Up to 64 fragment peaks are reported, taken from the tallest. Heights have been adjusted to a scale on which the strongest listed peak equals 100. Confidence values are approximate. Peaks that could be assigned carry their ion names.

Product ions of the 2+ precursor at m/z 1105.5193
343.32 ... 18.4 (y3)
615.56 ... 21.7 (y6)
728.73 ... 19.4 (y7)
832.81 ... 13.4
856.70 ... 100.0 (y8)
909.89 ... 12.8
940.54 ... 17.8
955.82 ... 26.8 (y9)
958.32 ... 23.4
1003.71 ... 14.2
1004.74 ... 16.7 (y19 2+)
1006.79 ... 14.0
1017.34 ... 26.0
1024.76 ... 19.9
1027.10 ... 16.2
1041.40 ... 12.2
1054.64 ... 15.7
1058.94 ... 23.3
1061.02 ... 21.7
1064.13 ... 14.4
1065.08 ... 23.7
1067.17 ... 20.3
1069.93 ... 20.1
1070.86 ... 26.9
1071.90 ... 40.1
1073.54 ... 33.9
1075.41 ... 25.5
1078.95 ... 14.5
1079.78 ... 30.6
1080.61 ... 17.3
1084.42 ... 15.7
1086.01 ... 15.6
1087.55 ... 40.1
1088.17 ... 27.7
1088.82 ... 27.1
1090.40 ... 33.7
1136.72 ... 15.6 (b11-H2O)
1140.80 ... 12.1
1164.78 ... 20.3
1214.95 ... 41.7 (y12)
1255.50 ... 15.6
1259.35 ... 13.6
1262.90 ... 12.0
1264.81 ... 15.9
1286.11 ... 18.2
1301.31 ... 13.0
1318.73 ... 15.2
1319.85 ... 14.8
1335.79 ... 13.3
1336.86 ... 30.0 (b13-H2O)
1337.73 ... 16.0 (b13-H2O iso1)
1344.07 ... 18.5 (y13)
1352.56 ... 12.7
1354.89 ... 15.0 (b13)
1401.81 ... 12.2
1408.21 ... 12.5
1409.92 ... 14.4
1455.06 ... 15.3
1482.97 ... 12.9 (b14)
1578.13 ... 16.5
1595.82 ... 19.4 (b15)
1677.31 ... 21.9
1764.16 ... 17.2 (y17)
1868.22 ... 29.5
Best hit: AMMISDAM[+15.9949]ETGTVQINSAPAR (confidence 0.65) / AMM[+15.9949]ISDAMETGTVQINSAPAR (confidence 0.15) / AMIMSDAM[+15.9949]ETGTVQINSAPAR (confidence 0.10) / AM[+15.9949]MISDAMETGTVQINSAPAR (confidence 0.05)
Protein: NADP-dependent glyceraldehyde-3-phosphate dehydrogenase (SELMODRAFT_270375, D8QWI7); Protein positions: 432-452; Measured neutral mass: 2209.024 Da

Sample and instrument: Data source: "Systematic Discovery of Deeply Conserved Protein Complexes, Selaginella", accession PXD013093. The material is from Selaginella moellendorffii. Sample conditions: run type: fraction series; material: green tissue; extract: native protein extract, size exclusion chromatography; fraction: SEC fraction 23. Protease used: trypsin. Source instrument: Orbitrap Fusion Lumos. Fragments were measured at unit resolution, so match them within 0.5 m/z.